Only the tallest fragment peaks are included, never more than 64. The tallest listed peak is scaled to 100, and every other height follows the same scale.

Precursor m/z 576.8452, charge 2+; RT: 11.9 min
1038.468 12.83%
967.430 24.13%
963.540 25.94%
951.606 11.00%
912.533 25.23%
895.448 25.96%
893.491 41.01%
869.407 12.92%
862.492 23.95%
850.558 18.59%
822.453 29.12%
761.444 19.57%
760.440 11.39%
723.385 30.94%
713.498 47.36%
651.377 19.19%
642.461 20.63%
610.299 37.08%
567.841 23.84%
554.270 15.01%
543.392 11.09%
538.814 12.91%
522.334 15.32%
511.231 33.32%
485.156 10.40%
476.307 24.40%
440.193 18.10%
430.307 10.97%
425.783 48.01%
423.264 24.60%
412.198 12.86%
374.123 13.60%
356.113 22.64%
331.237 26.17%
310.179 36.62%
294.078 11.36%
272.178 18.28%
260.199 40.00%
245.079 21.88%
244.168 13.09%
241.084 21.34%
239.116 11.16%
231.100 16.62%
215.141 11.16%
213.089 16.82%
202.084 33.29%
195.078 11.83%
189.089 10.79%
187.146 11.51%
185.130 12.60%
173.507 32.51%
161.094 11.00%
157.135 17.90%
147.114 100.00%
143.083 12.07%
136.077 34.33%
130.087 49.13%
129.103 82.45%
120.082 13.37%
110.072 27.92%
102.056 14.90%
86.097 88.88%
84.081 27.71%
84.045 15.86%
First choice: SNTHAVLVALK (prob. 0.99)
Chemical formula: C51H89N15O15
Theoretical neutral mass: 1151.6663 Da
Precursor mass error: +8.3 ppm
From protein: Proteasome subunit alpha type-6 (PRE5, P40302)
Protein positions: 40-50
Organism: Saccharomyces cerevisiae
Order not fixed by the main ion series: S1-N2
Interpreted peaks: y1 = 147.114 | imm L/I = 86.097 | y1-H2O = 129.103 | y1-NH3 = 130.087 | y8²⁺ = 425.783 | y7 = 713.498 | b9 = 893.491 | y2 = 260.199 | b6 = 610.299 | b5 = 511.231 | b2 = 202.084 | b7 = 723.385 | b8 = 822.453 | imm H = 110.072 | imm K-NH3 = 84.081 | y3 = 331.237 | y9²⁺ = 476.307 | precursor-H2O²⁺ = 567.841 | y6 = 642.461 | y8 = 850.558 | b4 = 440.193 | internal AL-CO = 157.135 | a4 = 412.198 | internal AL = 185.130 | internal TH = 239.116 | y5 = 543.392 | y9 = 951.606 | y4 = 430.307

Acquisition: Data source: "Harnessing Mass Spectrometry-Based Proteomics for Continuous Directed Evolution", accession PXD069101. In terms of species, the sample is from Saccharomyces cerevisiae. Experimental condition: method: nano C18 LC, Orbitrap Fusion DDA, label-free. Enzyme used for proteolysis: trypsin. The fragments were produced by HCD.